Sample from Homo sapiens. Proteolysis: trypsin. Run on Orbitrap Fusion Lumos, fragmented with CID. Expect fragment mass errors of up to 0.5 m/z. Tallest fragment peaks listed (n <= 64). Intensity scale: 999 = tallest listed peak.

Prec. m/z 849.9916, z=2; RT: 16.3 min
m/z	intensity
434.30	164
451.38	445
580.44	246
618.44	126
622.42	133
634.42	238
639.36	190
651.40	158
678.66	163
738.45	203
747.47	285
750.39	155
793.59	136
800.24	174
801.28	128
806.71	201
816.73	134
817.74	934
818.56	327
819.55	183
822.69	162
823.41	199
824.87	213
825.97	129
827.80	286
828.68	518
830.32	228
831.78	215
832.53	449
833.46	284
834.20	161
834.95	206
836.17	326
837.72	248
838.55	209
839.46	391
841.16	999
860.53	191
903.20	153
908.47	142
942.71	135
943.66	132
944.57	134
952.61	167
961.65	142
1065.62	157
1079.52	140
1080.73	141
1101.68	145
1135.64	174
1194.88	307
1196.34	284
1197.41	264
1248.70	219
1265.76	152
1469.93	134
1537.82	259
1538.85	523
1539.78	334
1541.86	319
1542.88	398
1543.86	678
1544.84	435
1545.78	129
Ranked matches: {"[TMTpro]-EAELLTSAEK[TMTpro]": 0.99}
Chemical formula: C62[13C]14H129N13[15N]4O25 | Calculated monoisotopic mass: 1697.9697 Da | Precursor error: -0.6 ppm | Cleavages seen: 9 of 9 | Protein: Mitotic checkpoint serine/threonine-protein kinase BUB1 beta (BUB1B, O60566) | Residues: 429-438 | Neutral mass: 1697.969 Da | Residues the ladder does not order: none
Ion assignments:
434.30: b1
451.38: y1
580.44: y2
634.42: b3
651.40: y3
738.45: y4
747.47: b4
839.46: y5
841.16: prec-H2O 2+
860.53: b5
952.61: y6
961.65: b6
1065.62: y7
1101.68: b8-H2O
1194.88: y8
1248.70: b9
1265.76: y9